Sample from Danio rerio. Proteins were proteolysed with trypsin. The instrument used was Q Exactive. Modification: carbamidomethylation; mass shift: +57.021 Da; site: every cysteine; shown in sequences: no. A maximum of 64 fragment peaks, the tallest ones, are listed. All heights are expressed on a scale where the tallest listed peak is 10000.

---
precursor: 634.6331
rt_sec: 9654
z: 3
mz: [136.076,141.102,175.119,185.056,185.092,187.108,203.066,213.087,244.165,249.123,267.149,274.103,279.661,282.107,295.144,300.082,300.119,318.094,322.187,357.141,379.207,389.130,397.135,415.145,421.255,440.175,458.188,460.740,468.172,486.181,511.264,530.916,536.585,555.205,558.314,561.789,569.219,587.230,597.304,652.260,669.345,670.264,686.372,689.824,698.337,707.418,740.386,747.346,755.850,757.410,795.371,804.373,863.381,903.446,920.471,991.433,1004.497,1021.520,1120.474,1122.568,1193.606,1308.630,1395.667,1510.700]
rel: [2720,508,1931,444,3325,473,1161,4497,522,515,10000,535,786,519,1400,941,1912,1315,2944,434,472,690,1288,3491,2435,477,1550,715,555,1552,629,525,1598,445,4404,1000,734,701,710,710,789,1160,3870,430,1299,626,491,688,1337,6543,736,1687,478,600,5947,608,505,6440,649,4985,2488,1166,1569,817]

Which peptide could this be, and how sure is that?
  FFPDSDATTYAQHVFR, probability 0.99

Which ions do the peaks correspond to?
136.076 [immonium Y], 175.119 [y1+], 185.056 [DS-H2O internal], 185.092 [PD-CO internal], 203.066 [DS internal], 213.087 [PD internal], 267.149 [a2+], 274.103 [SDA internal], 279.661 [y4++], 282.107 [PDS-H2O internal], 295.144 [b2+], 300.082 [DSD-H2O internal], 300.119 [PDS internal], 318.094 [DSD internal], 322.187 [y2+], 379.207 [y6++], 389.130 [DSDA internal], 415.145 [PDSD internal], 421.255 [y3+], 460.740 [y7++], 486.181 [PDSDA internal], 511.264 [y8++], 536.585 [y14+++], 558.314 [y4+], 561.789 [y9++], 587.230 [PDSDAT internal], 597.304 [y10++], 669.345 [y5-NH3+], 686.372 [y5+], 689.824 [y12-NH3++], 698.337 [y12++], 740.386 [y6-NH3+], 755.850 [y13++], 757.410 [y6+], 795.371 [y14-H2O++], 804.373 [y14++], 903.446 [y7-NH3+], 920.471 [y7+], 1004.497 [y8-NH3+], 1021.520 [y8+], 1122.568 [y9+], 1193.606 [y10+], 1308.630 [y11+], 1395.667 [y12+], 1510.700 [y13+]